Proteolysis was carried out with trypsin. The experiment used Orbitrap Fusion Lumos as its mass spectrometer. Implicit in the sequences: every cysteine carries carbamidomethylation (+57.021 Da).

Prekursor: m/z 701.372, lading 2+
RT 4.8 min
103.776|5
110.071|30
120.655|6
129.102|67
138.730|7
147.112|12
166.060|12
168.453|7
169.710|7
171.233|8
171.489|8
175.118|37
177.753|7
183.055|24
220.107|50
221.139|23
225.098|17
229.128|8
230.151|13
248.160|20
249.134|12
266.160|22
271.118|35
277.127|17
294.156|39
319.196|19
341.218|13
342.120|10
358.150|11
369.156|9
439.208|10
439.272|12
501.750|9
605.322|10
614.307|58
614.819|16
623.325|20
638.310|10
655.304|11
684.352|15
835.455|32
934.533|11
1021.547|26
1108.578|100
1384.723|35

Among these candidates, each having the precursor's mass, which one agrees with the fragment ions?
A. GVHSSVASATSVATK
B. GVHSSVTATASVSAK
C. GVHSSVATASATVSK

Chosen: A (GVHSSVASATSVATK). The number of matched b and y ions is 9 for A, 7 for B and 7 for C.

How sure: 0.99
Annotated peaks:
110.071 → immonium H
129.102 → a2
147.112 → y1
225.098 → HS internal
230.151 → y2-H2O
248.160 → y2
266.160 → a3
294.156 → b3
319.196 → y3
614.819 → y13-NH3 2+
623.325 → y13 2+
835.455 → y9
934.533 → y10
1021.547 → y11
1108.578 → y12